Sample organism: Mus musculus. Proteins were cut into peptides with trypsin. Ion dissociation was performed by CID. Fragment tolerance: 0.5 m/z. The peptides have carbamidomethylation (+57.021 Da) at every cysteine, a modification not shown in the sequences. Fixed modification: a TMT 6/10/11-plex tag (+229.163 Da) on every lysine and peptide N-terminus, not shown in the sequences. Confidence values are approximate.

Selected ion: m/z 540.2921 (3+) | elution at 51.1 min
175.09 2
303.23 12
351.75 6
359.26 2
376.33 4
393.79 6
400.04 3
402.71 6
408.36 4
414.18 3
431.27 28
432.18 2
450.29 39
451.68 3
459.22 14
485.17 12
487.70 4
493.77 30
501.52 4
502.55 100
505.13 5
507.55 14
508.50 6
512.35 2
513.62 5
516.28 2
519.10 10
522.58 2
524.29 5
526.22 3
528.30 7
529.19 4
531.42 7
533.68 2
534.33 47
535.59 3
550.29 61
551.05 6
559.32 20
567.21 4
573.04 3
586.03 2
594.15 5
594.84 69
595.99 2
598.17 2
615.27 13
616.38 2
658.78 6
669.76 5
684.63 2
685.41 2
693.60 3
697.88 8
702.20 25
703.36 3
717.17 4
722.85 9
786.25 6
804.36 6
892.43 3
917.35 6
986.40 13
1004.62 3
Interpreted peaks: 502.55 = b7++ or y4, 594.84 = b9++, 550.29 = b8-H2O++, 534.33 = prec-H2O+++, 450.29 = b6-H2O++, 493.77 = b7-H2O++, 431.27 = y3, 702.20 = y6, 559.32 = b8++, 459.22 = b6++, 507.55 = y9-H2O++ or y9-NH3++, 615.27 = y5, 986.40 = b7-H2O, 303.23 = y2, 485.17 = y4-NH3, 722.85 = b11++, 351.75 = y6++, 917.35 = b6, 804.36 = b5, 658.78 = b10++, 408.36 = y7++, 414.18 = y3-NH3, 703.36 = y6 isotope, 451.68 = y8++, 1004.62 = b7, 175.09 = y1, 616.38 = y5 isotope, 359.26 = b1
Putative IDs:
1) ETQESLSLAQQR, confident, 99%
Calculated monoisotopic mass: 1617.8525 Da; Error: +1.2 ppm; Explained intensity: 79%; Bonds covered: 9 of 11; Protein's organism: Mus musculus; Order taken from the database: T2-E4